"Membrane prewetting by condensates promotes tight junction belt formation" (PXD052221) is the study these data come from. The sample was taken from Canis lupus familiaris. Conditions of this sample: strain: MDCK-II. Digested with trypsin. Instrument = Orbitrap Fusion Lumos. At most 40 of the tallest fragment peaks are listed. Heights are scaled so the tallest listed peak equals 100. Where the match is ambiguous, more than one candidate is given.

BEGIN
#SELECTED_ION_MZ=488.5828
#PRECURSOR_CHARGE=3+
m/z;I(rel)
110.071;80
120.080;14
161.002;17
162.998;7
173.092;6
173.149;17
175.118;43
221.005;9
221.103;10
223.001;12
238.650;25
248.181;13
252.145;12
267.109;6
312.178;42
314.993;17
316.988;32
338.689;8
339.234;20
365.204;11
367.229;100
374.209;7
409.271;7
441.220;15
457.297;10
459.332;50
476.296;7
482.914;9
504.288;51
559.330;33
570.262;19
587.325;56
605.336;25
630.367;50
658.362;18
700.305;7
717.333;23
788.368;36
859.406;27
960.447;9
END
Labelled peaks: 175.12 [y1 +R], 312.18 [y2 +H], 441.22 [y3 +E], 570.26 [y4 +E], 717.33 [y5 +F], 788.37 [y6 +A], 859.41 [y7 +A], 960.45 [y8 +T], 367.23 [b1 +(tmt)-H], 504.29 [b2 +H], 605.34 [b3 +T], 338.69 [b4^2 +A], 374.21 [b5^2 +A], 700.31 [y5-NH3], 587.33 [b3-H2O], 658.36 [b4-H2O], 365.20 [b5-H2O^2], 339.23 [a1], 476.30 [a2], 173.09 [int(TA)], 267.11 [int(EH)], 110.07 [imm H], 120.08 [imm F]
Candidate peptides:
1. (tmt)-HHTAAFEEHR (prob. 0.99)
Calculated mass: 1462.7268 Da
Backbone bonds with an ion: 9 of 9
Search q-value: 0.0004
Protein match: Plectin (PLEC, A0A8I3N0L9)
Precursor neutral mass: 1462.727 Da
Order not shown by the fragments: none